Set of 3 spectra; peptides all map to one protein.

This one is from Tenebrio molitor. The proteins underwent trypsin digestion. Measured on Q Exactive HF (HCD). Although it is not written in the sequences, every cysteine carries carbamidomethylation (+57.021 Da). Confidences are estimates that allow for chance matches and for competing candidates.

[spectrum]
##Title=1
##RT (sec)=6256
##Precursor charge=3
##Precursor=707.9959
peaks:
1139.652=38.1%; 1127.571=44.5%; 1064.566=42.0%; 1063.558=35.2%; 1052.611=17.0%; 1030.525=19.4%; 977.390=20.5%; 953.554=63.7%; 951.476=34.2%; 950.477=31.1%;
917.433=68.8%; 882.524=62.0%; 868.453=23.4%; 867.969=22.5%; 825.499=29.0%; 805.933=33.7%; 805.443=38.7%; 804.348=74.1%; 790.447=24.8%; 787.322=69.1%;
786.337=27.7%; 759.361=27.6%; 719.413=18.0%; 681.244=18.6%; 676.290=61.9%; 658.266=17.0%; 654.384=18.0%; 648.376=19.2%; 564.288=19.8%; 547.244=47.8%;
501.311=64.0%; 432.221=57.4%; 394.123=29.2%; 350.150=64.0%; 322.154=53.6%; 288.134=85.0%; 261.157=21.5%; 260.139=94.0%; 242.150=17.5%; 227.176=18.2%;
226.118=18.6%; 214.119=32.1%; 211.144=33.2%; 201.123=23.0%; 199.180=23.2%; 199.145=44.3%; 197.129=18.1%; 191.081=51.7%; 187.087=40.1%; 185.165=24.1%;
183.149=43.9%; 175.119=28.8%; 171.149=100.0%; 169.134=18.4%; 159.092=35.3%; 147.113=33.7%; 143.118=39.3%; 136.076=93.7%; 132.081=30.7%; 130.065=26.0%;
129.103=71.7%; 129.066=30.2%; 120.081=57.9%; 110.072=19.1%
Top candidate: TWYDDLNSPLIQEDGNNK
Estimated probability: 99%
Also possible: none found
Peak labels: 129.10 [y1-H2O], 136.08 [immonium Y], 147.11 [y1], 159.09 [immonium W], 260.14 [a2], 261.16 [y2], 288.13 [b2], 394.12 [int. YDD], 432.22 [y4], 547.24 [y5], 564.29 [y10^2], 676.29 [y6], 786.34 [y7-H2O], 787.32 [y7-NH3], 804.35 [y7], 917.43 [y8], 1030.53 [y9], 1127.57 [y10]
Probable second peptide in the scan: YWLCAAFGPSIK/2 at m/z 706.86, with 350.15 [b2], 648.38 [y6], 719.41 [y7], 790.45 [y8], 950.48 [y9], 1063.56 [y10]

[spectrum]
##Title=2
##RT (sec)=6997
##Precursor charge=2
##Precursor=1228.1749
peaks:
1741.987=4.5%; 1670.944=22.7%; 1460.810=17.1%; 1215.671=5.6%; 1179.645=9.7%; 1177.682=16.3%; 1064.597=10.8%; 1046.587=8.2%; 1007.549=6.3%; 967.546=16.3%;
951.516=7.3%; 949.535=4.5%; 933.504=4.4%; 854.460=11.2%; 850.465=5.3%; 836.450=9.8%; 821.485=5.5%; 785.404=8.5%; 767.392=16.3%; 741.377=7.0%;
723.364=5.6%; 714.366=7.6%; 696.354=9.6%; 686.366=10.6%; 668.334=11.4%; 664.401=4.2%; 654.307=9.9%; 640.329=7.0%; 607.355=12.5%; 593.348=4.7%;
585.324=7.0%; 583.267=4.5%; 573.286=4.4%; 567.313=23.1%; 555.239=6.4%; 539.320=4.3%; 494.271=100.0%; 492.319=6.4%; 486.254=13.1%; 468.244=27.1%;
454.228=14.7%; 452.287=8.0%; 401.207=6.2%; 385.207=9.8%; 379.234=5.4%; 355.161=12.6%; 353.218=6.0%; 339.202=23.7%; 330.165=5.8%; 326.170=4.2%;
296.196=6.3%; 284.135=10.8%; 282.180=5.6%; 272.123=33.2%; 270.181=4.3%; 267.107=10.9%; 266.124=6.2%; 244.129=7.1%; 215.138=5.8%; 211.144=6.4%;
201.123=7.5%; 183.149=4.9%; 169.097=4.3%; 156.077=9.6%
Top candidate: DGVLTVEAPLPAITAGETLIPIQH
Estimated probability: 99%
Also possible: none found
Peak labels: 156.08 [y1], 169.10 [int. AP], 183.15 [int. PL-CO], 201.12 [int. TV], 211.14 [int. PL], 215.14 [int. LT], 244.13 [a3], 266.12 [y2-H2O], 267.11 [y2-NH3], 270.18 [int. GVL], 272.12 [b3], 282.18 [int. APL], 284.14 [y2], 330.17 [int. TVE], 339.20 [int. PIQ], 379.23 [int. APLP], 385.21 [b4], 452.29 [int. IPIQ], 468.24 [b5-H2O], 486.25 [b5], 492.32 [int. PLPAI], 494.27 [y4], 567.31 [b6-H2O], 585.32 [b6], 607.36 [y5], 686.37 [a7], 696.35 [b7-H2O], 714.37 [b7], 767.39 [b8-H2O], 785.40 [b8], 821.49 [y7], 933.50 [y8-NH3], 1007.55 [y9], 1179.65 [y11], 1460.81 [y14], 1670.94 [y16], 1741.99 [y17]

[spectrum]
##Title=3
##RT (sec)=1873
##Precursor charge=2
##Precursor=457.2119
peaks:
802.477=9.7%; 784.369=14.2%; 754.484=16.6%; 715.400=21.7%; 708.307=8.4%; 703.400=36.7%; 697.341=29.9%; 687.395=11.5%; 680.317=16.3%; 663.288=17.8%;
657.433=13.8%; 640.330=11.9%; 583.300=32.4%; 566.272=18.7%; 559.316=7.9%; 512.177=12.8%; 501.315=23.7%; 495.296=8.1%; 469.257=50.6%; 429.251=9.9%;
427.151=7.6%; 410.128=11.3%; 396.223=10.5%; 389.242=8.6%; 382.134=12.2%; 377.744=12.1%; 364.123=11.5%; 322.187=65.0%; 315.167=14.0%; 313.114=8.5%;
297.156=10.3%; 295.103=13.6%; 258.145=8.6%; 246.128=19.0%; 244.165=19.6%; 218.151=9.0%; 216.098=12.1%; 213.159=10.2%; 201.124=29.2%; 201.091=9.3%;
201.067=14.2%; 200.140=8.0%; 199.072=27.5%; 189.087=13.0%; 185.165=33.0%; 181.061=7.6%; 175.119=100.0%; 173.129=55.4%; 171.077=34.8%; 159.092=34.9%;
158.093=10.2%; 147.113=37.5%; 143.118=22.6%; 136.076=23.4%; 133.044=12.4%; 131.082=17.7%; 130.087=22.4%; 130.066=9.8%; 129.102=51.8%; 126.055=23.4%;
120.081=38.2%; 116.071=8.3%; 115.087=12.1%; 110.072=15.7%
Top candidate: ESNNFFR
Estimated probability: 99%
Also possible: none found
Peak labels: 120.08 [immonium F], 158.09 [y1-NH3], 175.12 [y1], 189.09 [a2], 199.07 [b2-H2O], 313.11 [b3-H2O], 322.19 [y2], 469.26 [y3], 566.27 [y4-NH3], 583.30 [y4], 680.32 [y5-NH3], 697.34 [y5], 784.37 [y6]

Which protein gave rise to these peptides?
SHSP domain-containing protein (GEV33_008110, A0A8J6HHD5).

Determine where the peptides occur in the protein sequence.
ESNNFFR (52-58), TWYDDLNSPLIQEDGNNK (85-102), DGVLTVEAPLPAITAGETLIPIQH (168-191).

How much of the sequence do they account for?
The sequence coverage is 49 of 191 residues, equal to 26%.